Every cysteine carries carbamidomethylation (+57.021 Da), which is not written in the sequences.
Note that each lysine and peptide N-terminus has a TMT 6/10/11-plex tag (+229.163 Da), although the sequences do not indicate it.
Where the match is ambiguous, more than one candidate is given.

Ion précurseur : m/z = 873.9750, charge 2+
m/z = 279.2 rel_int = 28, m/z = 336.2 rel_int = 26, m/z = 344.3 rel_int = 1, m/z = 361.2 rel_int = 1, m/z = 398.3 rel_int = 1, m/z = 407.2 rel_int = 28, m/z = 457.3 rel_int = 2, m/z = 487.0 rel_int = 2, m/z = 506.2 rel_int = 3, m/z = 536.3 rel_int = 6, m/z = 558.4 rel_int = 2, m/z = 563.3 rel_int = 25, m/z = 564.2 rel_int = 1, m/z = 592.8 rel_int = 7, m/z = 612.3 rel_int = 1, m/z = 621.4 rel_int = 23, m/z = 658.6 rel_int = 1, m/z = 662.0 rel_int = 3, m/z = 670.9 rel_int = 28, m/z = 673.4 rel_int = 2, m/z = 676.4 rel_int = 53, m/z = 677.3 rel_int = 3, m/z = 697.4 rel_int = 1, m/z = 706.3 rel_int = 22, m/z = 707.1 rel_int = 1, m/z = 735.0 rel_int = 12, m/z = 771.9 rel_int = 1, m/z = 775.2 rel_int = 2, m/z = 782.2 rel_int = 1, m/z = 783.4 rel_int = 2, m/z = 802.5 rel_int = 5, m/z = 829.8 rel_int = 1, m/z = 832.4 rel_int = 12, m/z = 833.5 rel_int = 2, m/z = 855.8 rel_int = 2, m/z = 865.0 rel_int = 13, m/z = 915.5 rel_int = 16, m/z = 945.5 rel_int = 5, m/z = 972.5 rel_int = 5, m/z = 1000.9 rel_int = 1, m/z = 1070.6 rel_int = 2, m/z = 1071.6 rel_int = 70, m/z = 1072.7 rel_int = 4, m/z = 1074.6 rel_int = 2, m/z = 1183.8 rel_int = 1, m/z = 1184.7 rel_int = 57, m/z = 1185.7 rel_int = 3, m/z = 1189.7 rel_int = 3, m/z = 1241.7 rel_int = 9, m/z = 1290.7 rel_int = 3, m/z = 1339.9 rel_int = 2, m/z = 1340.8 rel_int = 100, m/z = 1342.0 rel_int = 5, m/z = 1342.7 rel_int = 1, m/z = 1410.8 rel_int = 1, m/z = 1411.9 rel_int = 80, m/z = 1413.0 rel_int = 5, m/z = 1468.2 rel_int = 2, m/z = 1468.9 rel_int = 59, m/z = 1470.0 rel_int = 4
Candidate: NITDELGVLGVAGPY (confidence 99%)
Chemical formula: C76[13C]4H128N17[15N]O25; Calculated mass: 1745.9403 Da; Precursor mass error: -2.8 ppm; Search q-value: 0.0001; Protein match: Dimethylglycine dehydrogenase, mitochondrial (Dmgdh, Q63342); Protein's organism: Rattus norvegicus; Order taken from the database: P14-Y15
Peak assignments:
m/z = 279.2 rel_int = 28 annotation = y2, m/z = 336.2 rel_int = 26 annotation = y3, m/z = 344.3 rel_int = 1 annotation = b1, m/z = 361.2 rel_int = 1 annotation = unassigned, m/z = 398.3 rel_int = 1 annotation = unassigned, m/z = 407.2 rel_int = 28 annotation = y4, m/z = 457.3 rel_int = 2 annotation = b2, m/z = 487.0 rel_int = 2 annotation = unassigned, m/z = 506.2 rel_int = 3 annotation = y5, m/z = 536.3 rel_int = 6 annotation = unassigned, m/z = 558.4 rel_int = 2 annotation = b3, m/z = 563.3 rel_int = 25 annotation = y6, m/z = 564.2 rel_int = 1 annotation = y6 M+1, m/z = 592.8 rel_int = 7 annotation = unassigned, m/z = 612.3 rel_int = 1 annotation = unassigned, m/z = 621.4 rel_int = 23 annotation = unassigned, m/z = 658.6 rel_int = 1 annotation = unassigned, m/z = 662.0 rel_int = 3 annotation = unassigned, m/z = 670.9 rel_int = 28 annotation = unassigned, m/z = 673.4 rel_int = 2 annotation = b4, m/z = 676.4 rel_int = 53 annotation = y7, m/z = 677.3 rel_int = 3 annotation = y7 M+1, m/z = 697.4 rel_int = 1 annotation = unassigned, m/z = 706.3 rel_int = 22 annotation = unassigned, m/z = 707.1 rel_int = 1 annotation = unassigned, m/z = 735.0 rel_int = 12 annotation = unassigned, m/z = 771.9 rel_int = 1 annotation = unassigned, m/z = 775.2 rel_int = 2 annotation = unassigned, m/z = 782.2 rel_int = 1 annotation = unassigned, m/z = 783.4 rel_int = 2 annotation = unassigned, m/z = 802.5 rel_int = 5 annotation = b5, m/z = 829.8 rel_int = 1 annotation = unassigned, m/z = 832.4 rel_int = 12 annotation = y9, m/z = 833.5 rel_int = 2 annotation = y9 M+1, m/z = 855.8 rel_int = 2 annotation = unassigned, m/z = 865.0 rel_int = 13 annotation = p-H2O²⁺, m/z = 915.5 rel_int = 16 annotation = b6, m/z = 945.5 rel_int = 5 annotation = y10, m/z = 972.5 rel_int = 5 annotation = b7, m/z = 1000.9 rel_int = 1 annotation = unassigned, m/z = 1070.6 rel_int = 2 annotation = unassigned, m/z = 1071.6 rel_int = 70 annotation = b8, m/z = 1072.7 rel_int = 4 annotation = b8 M+1, m/z = 1074.6 rel_int = 2 annotation = unassigned, m/z = 1183.8 rel_int = 1 annotation = unassigned, m/z = 1184.7 rel_int = 57 annotation = b9, m/z = 1185.7 rel_int = 3 annotation = b9 M+1, m/z = 1189.7 rel_int = 3 annotation = y12, m/z = 1241.7 rel_int = 9 annotation = b10, m/z = 1290.7 rel_int = 3 annotation = y13, m/z = 1339.9 rel_int = 2 annotation = unassigned, m/z = 1340.8 rel_int = 100 annotation = b11, m/z = 1342.0 rel_int = 5 annotation = b11 M+1, m/z = 1342.7 rel_int = 1 annotation = unassigned, m/z = 1410.8 rel_int = 1 annotation = unassigned, m/z = 1411.9 rel_int = 80 annotation = b12, m/z = 1413.0 rel_int = 5 annotation = b12 M+1, m/z = 1468.2 rel_int = 2 annotation = unassigned, m/z = 1468.9 rel_int = 59 annotation = b13, m/z = 1470.0 rel_int = 4 annotation = b13 M+1

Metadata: Sample organism: Rattus norvegicus. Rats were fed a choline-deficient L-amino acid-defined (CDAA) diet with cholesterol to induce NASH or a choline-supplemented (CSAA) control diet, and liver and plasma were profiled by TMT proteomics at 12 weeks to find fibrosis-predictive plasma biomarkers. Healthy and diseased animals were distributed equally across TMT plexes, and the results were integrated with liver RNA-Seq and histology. Sample conditions: strain: Han Wistar (RjHan:WI); time: 12 weeks on diet; diet: CDAA and CSAA animals mixed in one TMT plex. For digestion, trypsin was used. Data were collected with CID fragmentation on Orbitrap Fusion Lumos. MS2 resolution: low (0.5 m/z tolerance).